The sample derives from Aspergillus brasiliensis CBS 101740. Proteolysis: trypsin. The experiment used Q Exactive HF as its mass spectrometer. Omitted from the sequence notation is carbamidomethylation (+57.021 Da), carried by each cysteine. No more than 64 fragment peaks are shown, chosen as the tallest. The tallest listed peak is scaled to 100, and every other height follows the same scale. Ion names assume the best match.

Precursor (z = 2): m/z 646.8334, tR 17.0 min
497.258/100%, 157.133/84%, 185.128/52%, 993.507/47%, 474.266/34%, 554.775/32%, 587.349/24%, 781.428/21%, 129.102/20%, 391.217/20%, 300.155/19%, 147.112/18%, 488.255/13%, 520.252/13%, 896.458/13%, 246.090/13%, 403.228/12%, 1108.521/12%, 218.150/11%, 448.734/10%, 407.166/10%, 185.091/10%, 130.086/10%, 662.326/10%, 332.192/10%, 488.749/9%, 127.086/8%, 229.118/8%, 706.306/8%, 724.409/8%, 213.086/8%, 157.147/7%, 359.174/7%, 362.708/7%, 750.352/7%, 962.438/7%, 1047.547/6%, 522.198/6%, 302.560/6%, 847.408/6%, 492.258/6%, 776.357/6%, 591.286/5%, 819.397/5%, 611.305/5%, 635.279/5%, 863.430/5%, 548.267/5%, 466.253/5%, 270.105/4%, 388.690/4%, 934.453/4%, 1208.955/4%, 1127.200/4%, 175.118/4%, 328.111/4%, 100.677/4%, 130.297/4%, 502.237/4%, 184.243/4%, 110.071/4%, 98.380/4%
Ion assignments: y1 at 147.112, y2 at 218.150, y3 at 332.192, y4 at 403.228, y5 at 474.266, y6 at 587.349, y7 at 724.409, y7++ at 362.708, y8 at 781.428, y8++ at 391.217, y9 at 896.458, y9++ at 448.734, y10 at 993.507, y10++ at 497.258, y11++ at 554.775, b2 at 185.128, b3 at 300.155, b7 at 706.306, b8 at 819.397, y1-H2O at 129.102, y1-NH3 at 130.086, y10-H2O++ at 488.255, y10-NH3++ at 488.749, a2 at 157.133, int(DP-CO) at 185.091, int(DP) at 213.086, int(LD) at 229.118, int(DPD) at 328.111, int(PDGH) at 407.166, int(PDGHI) at 520.252, int(PDGHIA) at 591.286, imm H at 110.071
Top hit: ALDPDGHIAANAK - 0.99
Mods: none | Chemical formula: C55H89N17O19 | Precursor mass error: +0.1 ppm | Share of listed intensity explained: 79% | Bond coverage: 11 of 12 | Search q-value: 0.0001 | From protein: DUF6987 domain-containing protein (ASPBRDRAFT_130294, A0A1L9UDQ2) | Position in protein: 893-905 | Order not shown by the fragments: A1-L2